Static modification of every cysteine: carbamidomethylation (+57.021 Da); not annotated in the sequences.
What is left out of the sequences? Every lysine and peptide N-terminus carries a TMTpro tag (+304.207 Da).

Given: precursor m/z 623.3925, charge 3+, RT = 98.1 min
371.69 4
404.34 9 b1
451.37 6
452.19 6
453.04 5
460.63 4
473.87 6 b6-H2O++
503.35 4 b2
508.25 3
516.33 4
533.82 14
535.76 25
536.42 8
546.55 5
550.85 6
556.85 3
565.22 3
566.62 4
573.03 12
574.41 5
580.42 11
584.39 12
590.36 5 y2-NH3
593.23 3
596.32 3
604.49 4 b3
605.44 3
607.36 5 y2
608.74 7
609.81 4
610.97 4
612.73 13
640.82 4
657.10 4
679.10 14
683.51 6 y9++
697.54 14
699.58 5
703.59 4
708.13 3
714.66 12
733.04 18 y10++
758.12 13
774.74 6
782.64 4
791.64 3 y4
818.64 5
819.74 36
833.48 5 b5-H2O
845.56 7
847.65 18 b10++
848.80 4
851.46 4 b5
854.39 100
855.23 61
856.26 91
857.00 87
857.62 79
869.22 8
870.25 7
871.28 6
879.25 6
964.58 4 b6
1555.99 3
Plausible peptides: {"VVTCSLLALKR": "90%"}
Formula: C71[13C]14H152N18[15N]4O21S
Monoisotopic mass: 1867.1574 Da
Error: -0.9 ppm
Explained intensity: 11%
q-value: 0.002
Protein match: E3 ubiquitin-protein ligase listerin (LTN1, O94822)
Residues: 224-234

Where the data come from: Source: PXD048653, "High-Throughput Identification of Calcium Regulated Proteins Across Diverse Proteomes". Species of origin: Homo sapiens. Sample conditions: strain: HEK293T; material: cell lysate, soluble fraction after heating; treatment: thermal gradient 42-62 °C (PISA); fraction: 2. Peptides were generated by digestion with trypsin. Run on Orbitrap Eclipse, fragmented with CID. Fragments were measured at unit resolution, so match them within 0.5 m/z.